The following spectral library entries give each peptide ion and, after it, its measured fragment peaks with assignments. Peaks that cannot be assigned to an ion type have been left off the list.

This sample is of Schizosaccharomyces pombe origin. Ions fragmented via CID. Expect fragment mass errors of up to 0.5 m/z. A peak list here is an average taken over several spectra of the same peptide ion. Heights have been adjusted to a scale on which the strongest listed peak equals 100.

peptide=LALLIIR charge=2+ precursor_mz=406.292
627.5 (100) (y5)
514.4 (37) (y4)
185.1 (24) (b2)
401.4 (22) (y3)
298.2 (15) (b3)
288.3 (14) (y2)
314.3 (13) (y5++)
397.3 (12) (precursor-H2O++)
628.5 (10) (y5 isotope)
157.2 (10) (a2)
524.4 (9) (b5)
175.1 (8) (y1)
698.5 (6) (y6)
637.5 (3) (b6)
515.4 (3) (y4 isotope)
411.3 (2) (b4)
525.6 (2) (b5 isotope)
Match probability: 99%

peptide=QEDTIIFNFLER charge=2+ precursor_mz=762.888
938.4 (100) (y7)
825.4 (92) (y6)
678.4 (45) (y5)
570.2 (24) (b5-NH3)
939.6 (21) (y7 isotope)
683.4 (21) (b6-NH3)
826.4 (16) (y6 isotope)
1051.5 (14) (y8)
457.2 (11) (b4-NH3)
569.3 (10) (b5-H2O)
564.3 (10) (y4)
700.4 (9) (b6)
682.2 (9) (b6-H2O)
587.4 (8) (b5)
830.5 (7) (b7-NH3)
1091.5 (6) (b9-NH3)
829.4 (6) (b7-H2O)
1152.6 (6) (y9)
1350.6 (6) (b11)
355.0 (6) (b3-H2O)
1221.6 (6) (b10)
417.2 (5) (y3)
304.1 (4) (y2)
474.3 (4) (b4)
679.5 (3) (y5 isotope)
Match probability: 99%

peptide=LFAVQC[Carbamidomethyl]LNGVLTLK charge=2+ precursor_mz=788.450
1145.5 (100) (y10)
1017.5 (82) (y9)
744.4 (56) (y7)
474.3 (51) (y4)
779.4 (38) (precursor-H2O++)
361.3 (35) (y3)
857.6 (34) (y8)
630.5 (31) (y6)
1146.6 (31) (y10 isotope)
1215.5 (28) (b11)
1018.5 (26) (y9 isotope)
1244.6 (25) (y11)
1128.6 (25) (y10-NH3)
332.2 (23) (b3)
1315.9 (21) (y12)
1085.5 (20) (b10-NH3)
1102.5 (20) (b10)
573.5 (18) (y5 or y10++)
261.2 (16) (b2)
658.5 (16) (y12++)
832.4 (15) (b7)
559.3 (15) (b5)
858.4 (15) (y8 isotope)
1103.5 (15) (b10 isotope)
745.5 (15) (y7 isotope)
403.3 (14) (a4)
946.5 (14) (b8)
719.2 (13) (b6)
1127.7 (12) (y10-H2O)
1411.9 (12) (b13-H2O)
431.3 (12) (b4)
1429.6 (11) (b13)
260.3 (11) (y2)
Match probability: 99%

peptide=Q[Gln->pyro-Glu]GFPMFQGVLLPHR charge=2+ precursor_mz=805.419
409.3 (100) (y3)
975.1 (71) (b9)
1088.1 (56) (b10)
522.4 (40) (y4)
648.1 (37) (y11++)
543.9 (28) (b5)
635.4 (25) (y5)
976.1 (24) (b9 isotope)
791.4 (23) (y7)
876.2 (22) (b8)
1089.1 (22) (b10 isotope)
691.1 (21) (b6)
410.3 (14) (y3 isotope)
919.4 (13) (y8)
1066.5 (12) (y9)
819.0 (10) (b7)
412.9 (9) (b4)
1435.4 (8) (b13)
523.4 (8) (y4 isotope)
792.6 (7) (y7 isotope)
504.1 (7) (y4-H2O)
877.3 (6) (b8 isotope)
920.5 (6) (y8 isotope)
545.1 (6) (b5 isotope)
636.5 (6) (y5 isotope)
692.1 (6) (b6 isotope)
1067.6 (6) (y9 isotope)
1436.4 (5) (b13 isotope)
734.3 (4) (y6)
721.4 (4) (y12++)
663.0 (4) (a6)
1071.2 (4) (b10-NH3)
Match probability: 99%